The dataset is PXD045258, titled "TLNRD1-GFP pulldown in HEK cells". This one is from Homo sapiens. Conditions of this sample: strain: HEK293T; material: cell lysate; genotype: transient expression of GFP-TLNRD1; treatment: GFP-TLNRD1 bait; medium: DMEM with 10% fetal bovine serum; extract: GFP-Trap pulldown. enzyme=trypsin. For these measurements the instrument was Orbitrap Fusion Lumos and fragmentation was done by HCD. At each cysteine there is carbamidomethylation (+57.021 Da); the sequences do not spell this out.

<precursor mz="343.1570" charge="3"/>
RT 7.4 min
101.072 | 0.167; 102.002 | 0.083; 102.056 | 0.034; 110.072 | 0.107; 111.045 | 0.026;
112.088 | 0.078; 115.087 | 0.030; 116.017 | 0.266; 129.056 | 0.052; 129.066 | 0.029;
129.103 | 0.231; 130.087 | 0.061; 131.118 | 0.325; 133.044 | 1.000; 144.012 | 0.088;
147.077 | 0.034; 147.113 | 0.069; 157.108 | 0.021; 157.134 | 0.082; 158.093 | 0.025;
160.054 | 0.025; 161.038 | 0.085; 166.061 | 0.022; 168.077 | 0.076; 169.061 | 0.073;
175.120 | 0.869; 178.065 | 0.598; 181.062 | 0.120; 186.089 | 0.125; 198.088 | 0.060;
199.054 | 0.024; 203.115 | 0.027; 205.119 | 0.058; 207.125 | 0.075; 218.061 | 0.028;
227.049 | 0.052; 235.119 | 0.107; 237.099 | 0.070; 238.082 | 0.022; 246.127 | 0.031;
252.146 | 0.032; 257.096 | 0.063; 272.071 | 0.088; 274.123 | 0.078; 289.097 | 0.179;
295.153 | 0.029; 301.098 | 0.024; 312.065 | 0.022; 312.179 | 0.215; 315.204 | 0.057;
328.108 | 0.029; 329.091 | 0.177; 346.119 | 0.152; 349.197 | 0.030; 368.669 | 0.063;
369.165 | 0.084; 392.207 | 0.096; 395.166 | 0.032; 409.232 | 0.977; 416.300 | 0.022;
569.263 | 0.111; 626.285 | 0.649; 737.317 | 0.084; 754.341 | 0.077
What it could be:
#1 ICQGCPHR	0.99
PTMs: only the fixed ones
Molecular formula: C40H66N16O12S2
Theoretical neutral mass: 1026.4488 Da
Bonds covered: 6 of 7
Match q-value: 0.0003
Peak assignments:
101.072 | 0.167 = imm Q; 102.002 | 0.083 = unassigned; 102.056 | 0.034 = unassigned; 110.072 | 0.107 = imm H; 111.045 | 0.026 = unassigned;
112.088 | 0.078 = imm R-NH3; 115.087 | 0.030 = unassigned; 116.017 | 0.266 = unassigned; 129.056 | 0.052 = unassigned; 129.066 | 0.029 = unassigned;
129.103 | 0.231 = unassigned; 130.087 | 0.061 = unassigned; 131.118 | 0.325 = unassigned; 133.044 | 1.000 = imm C(cam); 144.012 | 0.088 = unassigned;
147.077 | 0.034 = unassigned; 147.113 | 0.069 = unassigned; 157.108 | 0.021 = y1-H2O; 157.134 | 0.082 = unassigned; 158.093 | 0.025 = y1-NH3;
160.054 | 0.025 = unassigned; 161.038 | 0.085 = unassigned; 166.061 | 0.022 = unassigned; 168.077 | 0.076 = unassigned; 169.061 | 0.073 = unassigned;
175.120 | 0.869 = y1; 178.065 | 0.598 = unassigned; 181.062 | 0.120 = unassigned; 186.089 | 0.125 = internal QG; 198.088 | 0.060 = unassigned;
199.054 | 0.024 = unassigned; 203.115 | 0.027 = unassigned; 205.119 | 0.058 = y3++; 207.125 | 0.075 = internal PH-CO; 218.061 | 0.028 = internal GC;
227.049 | 0.052 = unassigned; 235.119 | 0.107 = internal PH; 237.099 | 0.070 = unassigned; 238.082 | 0.022 = unassigned; 246.127 | 0.031 = a2;
252.146 | 0.032 = unassigned; 257.096 | 0.063 = unassigned; 272.071 | 0.088 = unassigned; 274.123 | 0.078 = b2; 289.097 | 0.179 = internal CQ;
295.153 | 0.029 = y2-NH3; 301.098 | 0.024 = unassigned; 312.065 | 0.022 = unassigned; 312.179 | 0.215 = y2; 315.204 | 0.057 = unassigned;
328.108 | 0.029 = unassigned; 329.091 | 0.177 = unassigned; 346.119 | 0.152 = internal CQG; 349.197 | 0.030 = unassigned; 368.669 | 0.063 = unassigned;
369.165 | 0.084 = y6-NH3++; 392.207 | 0.096 = y3-NH3; 395.166 | 0.032 = unassigned; 409.232 | 0.977 = y3; 416.300 | 0.022 = unassigned;
569.263 | 0.111 = y4; 626.285 | 0.649 = y5; 737.317 | 0.084 = y6-NH3; 754.341 | 0.077 = y6